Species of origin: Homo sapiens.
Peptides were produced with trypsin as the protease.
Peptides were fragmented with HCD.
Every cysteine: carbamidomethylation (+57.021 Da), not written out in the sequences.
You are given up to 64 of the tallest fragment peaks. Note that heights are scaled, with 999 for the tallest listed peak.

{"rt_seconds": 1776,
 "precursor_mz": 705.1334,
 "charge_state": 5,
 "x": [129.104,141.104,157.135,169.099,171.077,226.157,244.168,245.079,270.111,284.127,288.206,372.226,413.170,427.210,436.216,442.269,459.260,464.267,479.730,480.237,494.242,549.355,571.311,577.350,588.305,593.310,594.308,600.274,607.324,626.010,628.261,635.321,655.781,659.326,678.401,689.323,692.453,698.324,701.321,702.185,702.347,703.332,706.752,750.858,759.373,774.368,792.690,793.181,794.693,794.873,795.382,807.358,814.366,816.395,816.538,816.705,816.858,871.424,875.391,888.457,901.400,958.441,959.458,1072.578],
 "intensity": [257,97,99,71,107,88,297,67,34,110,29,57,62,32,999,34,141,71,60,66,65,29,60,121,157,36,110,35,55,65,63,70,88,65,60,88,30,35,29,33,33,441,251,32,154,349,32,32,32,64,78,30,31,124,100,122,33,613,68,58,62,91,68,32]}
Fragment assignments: y2 = 244.168 | y4 = 372.226 | y5 = 459.260 | y6 = 588.305 | y7 = 703.332 | y8 = 774.368 | y9 = 871.424 | y9 2+ = 436.216 | y10 2+ = 479.730 | b4 = 442.269 | b5 = 571.311 | b9 = 1072.578 | b10 2+ = 594.308 | b12 2+ = 702.347 | b13 2+ = 759.373 | y1-H2O = 129.104 | y2-H2O = 226.157 | y9-H2O 2+ = 427.210 | b13-NH3 2+ = 750.858 | a2 = 157.135 | internal-PA-CO = 141.104 | internal-PA = 169.099 | internal-DE = 245.079 | internal-PAD = 284.127 | internal-PADE = 413.170
Peptide matches:
1. ALKEEKMEIDESNAGSSKEEAGETSPADESGAPK (probable)
Mods: none
Calculated mass: 3520.5999 Da
Source protein: Zinc fingers and homeoboxes protein 1 (ZHX1, Q9UKY1)
Protein positions: 624-657
Protein's organism: Homo sapiens
Order taken from the database: A1-E4, K6-I9, E11-S12, A14-T24, G31-A32, P33-K34